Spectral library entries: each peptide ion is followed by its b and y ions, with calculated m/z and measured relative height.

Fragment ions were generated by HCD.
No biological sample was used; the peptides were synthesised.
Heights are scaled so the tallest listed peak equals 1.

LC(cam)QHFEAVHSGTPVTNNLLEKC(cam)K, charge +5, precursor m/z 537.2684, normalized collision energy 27
147.113 | 0.12 = y1; 270.123 | 0.09 = b4++; 274.122 | 0.15 = b2; 307.143 | 0.21 = y2; 339.186 | 0.09 = y5++
374.843 | 0.12 = b9+++; 395.728 | 0.06 = y6++; 422.861 | 0.12 = b11+++; 435.238 | 0.18 = y3; 439.239 | 0.47 = y11+++
452.750 | 0.03 = y7++; 456.544 | 0.26 = b12+++; 509.771 | 0.12 = y8++; 539.240 | 0.12 = b4; 560.295 | 0.62 = y9++
561.761 | 0.15 = b9++; 564.281 | 0.41 = y4; 566.626 | 0.09 = y15+++; 605.277 | 0.09 = b10++; 609.829 | 0.15 = y10++
623.328 | 0.09 = y17+++; 631.628 | 0.12 = b17+++; 633.788 | 0.03 = b11++; 658.356 | 1.00 = y11++; 666.342 | 0.12 = y18+++
677.365 | 0.91 = y5; 684.312 | 0.59 = b12++; 708.879 | 0.03 = y12++; 715.365 | 0.15 = y19+++; 732.838 | 0.03 = b13++
737.390 | 0.12 = y13++; 761.051 | 0.06 = y20+++; 780.906 | 0.24 = y14++; 782.372 | 0.35 = b14++; 790.449 | 0.12 = y6
832.896 | 0.03 = b15++; 849.436 | 0.03 = y15++; 889.918 | 0.15 = b16++; 904.492 | 0.12 = y7; 946.939 | 0.03 = b17++
985.456 | 0.12 = b8; 1018.535 | 0.03 = y8; 1119.583 | 0.12 = y9

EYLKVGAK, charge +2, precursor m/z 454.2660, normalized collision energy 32
147.113 | 0.50 = y1; 218.150 | 0.15 = y2; 275.171 | 0.75 = y3; 293.113 | 0.18 = b2; 308.213 | 0.12 = y6++
374.240 | 1.00 = y4; 389.745 | 0.22 = y7++; 502.335 | 0.92 = y5; 615.419 | 0.98 = y6; 633.361 | 0.05 = b5
761.419 | 0.07 = b7; 778.482 | 0.19 = y7

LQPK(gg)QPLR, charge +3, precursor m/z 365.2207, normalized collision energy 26
175.119 | 0.17 = y1; 193.132 | 0.06 = y3++; 242.150 | 0.35 = b2; 288.203 | 0.05 = y2; 291.174 | 0.02 = b4++
378.230 | 0.03 = y5++; 385.256 | 0.82 = y3; 426.756 | 1.00 = y6++; 513.314 | 0.22 = y4; 581.341 | 0.01 = b4
755.452 | 0.10 = y5

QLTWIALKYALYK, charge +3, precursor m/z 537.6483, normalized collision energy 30
147.113 | 0.42 = y1; 242.150 | 0.11 = b2; 310.176 | 0.31 = y2; 329.184 | 0.04 = y5++; 343.198 | 0.04 = b3
393.231 | 0.17 = y6++; 423.260 | 0.10 = y3; 449.773 | 0.19 = y7++; 485.292 | 0.66 = y8++; 529.277 | 0.07 = b4
541.834 | 1.00 = y9++; 634.874 | 0.56 = y10++; 657.361 | 0.67 = y5; 685.398 | 0.85 = y11++; 732.916 | 0.06 = b12++
741.940 | 0.08 = y12++; 785.456 | 0.46 = y6; 898.540 | 0.34 = y7; 969.577 | 0.54 = y8; 1082.661 | 0.25 = y9

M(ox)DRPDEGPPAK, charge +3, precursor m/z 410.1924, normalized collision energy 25
147.113 | 0.46 = y1; 206.631 | 0.46 = y4++; 210.089 | 0.04 = b3++; 218.150 | 0.15 = y2; 235.142 | 0.21 = y5++
263.070 | 0.03 = b2; 315.203 | 0.82 = y3; 316.129 | 0.11 = b5++; 380.650 | 0.18 = b6++; 405.703 | 0.15 = y8++
409.161 | 0.20 = b7++; 412.255 | 0.86 = y4; 419.171 | 0.13 = b3; 457.687 | 0.16 = b8++; 469.277 | 0.72 = y5
483.754 | 0.35 = y9++; 506.214 | 0.04 = b9++; 541.267 | 1.00 = y10++; 598.320 | 0.23 = y6; 631.250 | 0.14 = b5
713.346 | 0.07 = y7; 760.293 | 0.06 = b6; 810.399 | 0.06 = y8; 817.315 | 0.27 = b7

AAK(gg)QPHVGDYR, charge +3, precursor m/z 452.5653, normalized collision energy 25
143.081 | 0.29 = b2; 175.119 | 0.02 = y1; 305.153 | 0.01 = y5++; 338.182 | 0.98 = y2; 373.683 | 0.11 = y6++
374.198 | 0.13 = b6++; 385.219 | 0.20 = b3; 422.209 | 0.35 = y7++; 423.733 | 0.05 = b7++; 452.243 | 0.02 = b8++
486.238 | 0.14 = y8++; 509.757 | 0.24 = b9++; 510.231 | 0.27 = y4; 513.278 | 0.05 = b4; 607.307 | 1.00 = y9++
609.299 | 0.22 = y5; 642.826 | 0.31 = y10++; 746.358 | 0.04 = y6; 747.390 | 0.03 = b6; 843.411 | 0.30 = y7
971.469 | 0.02 = y8

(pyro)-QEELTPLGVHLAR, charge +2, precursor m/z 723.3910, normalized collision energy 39
175.119 | 0.12 = y1; 241.082 | 0.34 = b2; 246.156 | 0.08 = y2; 326.698 | 0.04 = y6++; 359.240 | 0.09 = y3
370.124 | 0.40 = b3; 383.240 | 0.06 = y7++; 431.767 | 0.15 = y8++; 482.290 | 0.02 = y9++; 483.209 | 0.04 = b4
496.299 | 0.23 = y4; 584.256 | 0.15 = b5; 595.367 | 0.06 = y5; 652.389 | 0.39 = y6; 765.473 | 0.16 = y7
862.526 | 1.00 = y8; 963.573 | 0.14 = y9; 1076.657 | 0.02 = y10

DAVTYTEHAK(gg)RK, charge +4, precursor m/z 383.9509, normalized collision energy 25
187.071 | 0.31 = b2; 286.140 | 0.05 = b3; 308.698 | 0.02 = y4++; 328.518 | 0.02 = y7+++; 377.228 | 0.14 = y5++
382.872 | 0.06 = y8+++; 387.187 | 0.01 = b4; 416.555 | 0.16 = y9+++; 441.749 | 0.09 = y6++; 449.577 | 0.02 = y10+++
492.273 | 0.81 = y7++; 573.804 | 1.00 = y8++; 616.389 | 0.07 = y4; 624.328 | 0.82 = y9++; 753.448 | 0.05 = y5
882.490 | 0.02 = y6; 983.538 | 0.02 = y7

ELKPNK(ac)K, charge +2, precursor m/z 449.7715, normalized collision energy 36
147.113 | 0.30 = y1; 243.134 | 0.32 = b2; 317.218 | 1.00 = y2; 385.250 | 0.30 = y6++; 528.314 | 0.59 = y4
656.409 | 0.30 = y5; 752.430 | 0.09 = b6

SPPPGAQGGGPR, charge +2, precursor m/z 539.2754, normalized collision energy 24
185.092 | 0.25 = b2; 282.145 | 0.07 = b3; 398.707 | 0.03 = y9++; 447.233 | 1.00 = y10++; 495.759 | 0.16 = y11++
699.353 | 0.01 = y8; 796.406 | 0.19 = y9; 893.459 | 0.54 = y10